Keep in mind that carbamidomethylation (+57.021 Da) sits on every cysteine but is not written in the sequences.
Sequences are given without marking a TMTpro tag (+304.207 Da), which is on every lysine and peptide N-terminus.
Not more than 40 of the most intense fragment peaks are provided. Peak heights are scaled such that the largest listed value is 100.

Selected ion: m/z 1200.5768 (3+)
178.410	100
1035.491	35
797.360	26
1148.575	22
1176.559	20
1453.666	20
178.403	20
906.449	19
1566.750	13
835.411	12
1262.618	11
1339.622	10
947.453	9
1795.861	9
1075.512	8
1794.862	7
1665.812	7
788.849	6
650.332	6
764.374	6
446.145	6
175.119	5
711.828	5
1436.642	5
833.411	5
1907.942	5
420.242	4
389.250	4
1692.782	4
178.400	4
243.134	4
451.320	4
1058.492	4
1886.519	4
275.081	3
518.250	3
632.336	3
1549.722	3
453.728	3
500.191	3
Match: DTEGGAAEINCNGVIEVINYTQNSNNETLR
ID confidence: almost certain
Could also be: none in contention
Molecular formula: C142[13C]7H240N42[15N]2O57S
Monoisotopic mass: 3598.7130 Da
Error: -1.2 ppm
Bonds covered: 21 of 29
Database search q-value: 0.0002
Protein: SRSF protein kinase 1 (SRPK1, Q96SB4)
Residues: 346-375
Taxon: Homo sapiens
Order taken from the database: T2-E3, C11-V14, S24-N25, N26-E27, T28-L29
Matched peaks:
175.119: y1
243.134: EI internal
275.081: NC internal
389.250: y3
420.242: b1
446.145: NCNG internal
632.336: y5
650.332: b3
764.374: b5
833.411: y7
835.411: b6
906.449: b7
947.453: y8
1035.491: b8
1058.492: y9-NH3
1075.512: y9
1148.575: b9
1176.559: y10
1262.618: b10
1339.622: y11
1436.642: y12-NH3
1453.666: y12
1549.722: y13-NH3
1566.750: y13
1665.812: y14
1692.782: b14
1794.862: y15
1795.861: y15 isotope
1907.942: y16

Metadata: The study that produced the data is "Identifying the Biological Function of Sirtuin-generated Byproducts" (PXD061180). Sample origin: Homo sapiens. The sample: strain: HCT116; material: cell lysate; extract: soluble fraction after 48-58 °C heat gradient; multiplexed treatments: water control, O-acetyl-ADP-ribose, ADP-ribose, nicotinamide, NAD, AMP (1 mM each). The protease here was trypsin. Run on Orbitrap Fusion Lumos, fragmented with HCD.